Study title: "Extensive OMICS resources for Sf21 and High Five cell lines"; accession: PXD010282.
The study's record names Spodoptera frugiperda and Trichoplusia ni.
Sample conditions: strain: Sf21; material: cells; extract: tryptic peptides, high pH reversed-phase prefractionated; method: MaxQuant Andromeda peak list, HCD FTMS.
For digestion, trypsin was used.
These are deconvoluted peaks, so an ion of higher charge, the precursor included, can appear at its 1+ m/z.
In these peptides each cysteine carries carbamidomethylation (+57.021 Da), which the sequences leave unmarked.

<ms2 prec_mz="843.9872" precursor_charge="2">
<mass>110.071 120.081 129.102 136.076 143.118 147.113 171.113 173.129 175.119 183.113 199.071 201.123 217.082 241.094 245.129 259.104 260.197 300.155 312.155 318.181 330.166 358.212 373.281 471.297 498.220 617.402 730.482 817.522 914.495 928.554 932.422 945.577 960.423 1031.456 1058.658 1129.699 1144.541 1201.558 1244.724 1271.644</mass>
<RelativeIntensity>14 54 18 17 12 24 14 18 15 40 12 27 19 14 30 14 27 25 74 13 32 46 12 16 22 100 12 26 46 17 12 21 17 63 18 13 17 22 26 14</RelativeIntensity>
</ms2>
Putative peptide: LSEIDALQSLPFILK (0.99)
Molecular formula: C79H131N17O23 | Cleavages seen: 12 of 14 | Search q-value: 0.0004 | From protein: SFRICE_000457 (SFRICE_000457, A0A2H1VNY8) | Protein's organism: Spodoptera frugiperda
Marked peaks: {"120.08": "imm F", "129.10": "y1-18", "147.11": "y1", "173.13": "a2", "183.11": "b2-18", "199.07": "int. SE-18", "201.12": "b2", "217.08": "int. SE", "245.13": "int. PF", "260.20": "y2", "300.16": "int. IDA", "312.16": "b3-18", "330.17": "b3", "358.21": "int. LPF", "373.28": "y3", "471.30": "int. LPFI", "617.40": "y5", "730.48": "y6", "817.52": "y7", "928.55": "y8-17", "945.58": "y8", "1058.66": "y9", "1129.70": "y10", "1244.72": "y11"}